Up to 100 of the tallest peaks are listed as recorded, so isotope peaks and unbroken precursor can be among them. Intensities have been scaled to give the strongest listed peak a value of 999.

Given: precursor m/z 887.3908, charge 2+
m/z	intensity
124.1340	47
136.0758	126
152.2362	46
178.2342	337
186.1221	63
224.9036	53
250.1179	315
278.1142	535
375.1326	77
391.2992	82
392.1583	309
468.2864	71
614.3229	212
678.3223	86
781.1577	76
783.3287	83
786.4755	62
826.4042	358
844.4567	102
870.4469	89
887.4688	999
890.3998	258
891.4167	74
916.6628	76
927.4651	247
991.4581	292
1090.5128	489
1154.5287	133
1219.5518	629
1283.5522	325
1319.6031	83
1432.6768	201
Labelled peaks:
* 136.0758 = imm(Y)
* 250.1179 = a2+
* 278.1142 = b2+
* 375.1326 = b3-NH3+
* 392.1583 = b3+
* 614.3229 = y5-CH4SO+
* 678.3223 = y5+
* 783.3287 = b6+
* 826.4042 = y7-CH4SO+
* 890.3998 = y7+
* 991.4581 = y8+
* 1090.5128 = y9-CH4SO+
* 1154.5287 = y9+
* 1219.5518 = y10-CH4SO+
* 1283.5522 = y10+
* 1432.6768 = y12-CH4SO+
Best candidate: NYNVEYTPDEQVM(+15.99)R
How sure: confident
Modified residues: oxidation on M13
Formula: C75H112N20O28S
Precursor error: -0.3 ppm
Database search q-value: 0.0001
Protein match: IST1 homolog (LOC113502319, A0A7E5WGZ8)
Location: 172-185
Organism: Trichoplusia ni
Neutral mass: 1772.767 Da
Order taken from the database: N1-Y2, P8-D9, E10-R14

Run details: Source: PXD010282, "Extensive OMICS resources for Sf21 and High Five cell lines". The study's record names Spodoptera frugiperda and Trichoplusia ni. Recorded for this sample: strain: High Five; material: cells; extract: tryptic peptides, high pH reversed-phase prefractionated; method: MaxQuant Andromeda peak list, HCD FTMS. Protease used: trypsin. The software merged each recognised isotope cluster into one peak at charge 1.